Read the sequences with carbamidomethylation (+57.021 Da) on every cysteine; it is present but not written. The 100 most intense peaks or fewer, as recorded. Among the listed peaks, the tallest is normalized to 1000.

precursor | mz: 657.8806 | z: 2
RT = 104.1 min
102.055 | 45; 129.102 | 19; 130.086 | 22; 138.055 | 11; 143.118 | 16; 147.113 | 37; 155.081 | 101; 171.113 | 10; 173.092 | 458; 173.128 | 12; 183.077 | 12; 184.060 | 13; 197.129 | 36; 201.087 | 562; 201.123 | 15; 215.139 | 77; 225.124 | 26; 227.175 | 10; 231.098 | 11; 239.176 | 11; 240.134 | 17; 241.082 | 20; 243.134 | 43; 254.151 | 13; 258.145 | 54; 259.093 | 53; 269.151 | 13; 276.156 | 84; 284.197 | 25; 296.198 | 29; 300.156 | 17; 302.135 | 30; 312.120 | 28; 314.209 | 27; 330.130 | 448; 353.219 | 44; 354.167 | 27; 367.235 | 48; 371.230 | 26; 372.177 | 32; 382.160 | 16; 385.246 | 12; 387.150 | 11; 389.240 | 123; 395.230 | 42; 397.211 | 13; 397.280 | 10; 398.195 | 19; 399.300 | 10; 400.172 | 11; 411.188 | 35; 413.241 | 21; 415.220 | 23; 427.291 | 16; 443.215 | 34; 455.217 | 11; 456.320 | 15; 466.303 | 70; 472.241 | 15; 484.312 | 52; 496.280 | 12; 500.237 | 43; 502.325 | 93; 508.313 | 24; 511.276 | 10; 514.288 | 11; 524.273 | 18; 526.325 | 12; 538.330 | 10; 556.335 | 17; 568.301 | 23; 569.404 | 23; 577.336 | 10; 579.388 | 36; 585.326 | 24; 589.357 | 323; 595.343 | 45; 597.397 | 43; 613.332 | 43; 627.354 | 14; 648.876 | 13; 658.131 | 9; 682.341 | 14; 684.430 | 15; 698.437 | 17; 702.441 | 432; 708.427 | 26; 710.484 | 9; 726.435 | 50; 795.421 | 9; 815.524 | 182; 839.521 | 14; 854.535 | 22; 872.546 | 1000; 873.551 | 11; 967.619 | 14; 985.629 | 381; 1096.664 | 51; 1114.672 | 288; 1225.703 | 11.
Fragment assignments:
- 147.113: y1 +K
- 276.156: y2 +E
- 389.240: y3 +L
- 502.325: y4 +L
- 589.357: y5 +S
- 702.441: y6 +L
- 815.524: y7 +L
- 872.546: y8 +G
- 985.629: y9 +L
- 1114.672: y10 +E
- 201.087: b2 +AE
- 330.130: b3 +E
- 443.215: b4 +L
- 500.237: b5 +G
- 129.102: y1-H2O
- 130.086: y1-NH3
- 258.145: y2-H2O
- 371.230: y3-H2O
- 484.312: y4-H2O
- 684.430: y6-H2O
- 854.535: y8-H2O
- 967.619: y9-H2O
- 1096.664: y10-H2O
- 1225.703: y11-H2O
- 183.077: b2-H2O
- 312.120: b3-H2O
- 795.421: b8-H2O
- 173.092: a2
- 302.135: a3
- 415.220: a4
- 472.241: a5
- 648.876: prec-H2O++
- 143.118: internal LG-CO
- 171.113: internal LG
- 173.128: internal LS-CO
- 201.123: internal LS
- 215.139: internal EL-CO
- 225.124: internal EL-H2O
- 227.175: internal LL
- 231.098: internal EE-CO
- 241.082: internal EE-H2O
- 243.134: internal EL
- 259.093: internal EE
- 284.197: internal LGL
- 296.198: internal LLS-H2O
- 300.156: internal ELG
- 314.209: internal LLS
- 354.167: internal EEL-H2O
- 372.177: internal EEL
- 397.280: internal LGLL
- 413.241: internal ELGL
- 427.291: internal LLSL
- 102.055: immonium E
- 873.551: y8 13C
Call: AEELGLLSLLEK - 99%
Chemical formula: C59H103N13O20
Theoretical neutral mass: 1313.7442 Da
Matched intensity: 83%
Bond coverage: 10 of 11
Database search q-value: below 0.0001
Measured neutral mass: 1313.747 Da
Stretches of unproven order: A1-E2

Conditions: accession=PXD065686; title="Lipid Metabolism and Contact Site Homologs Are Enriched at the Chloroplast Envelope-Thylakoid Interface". The material is from Lathyrus oleraceus. Sample details: material: chloroplast membrane fraction; extract: sucrose gradient membrane fraction, in-gel tryptic digest. Protease: trypsin. The mass spectrometer was Orbitrap Eclipse.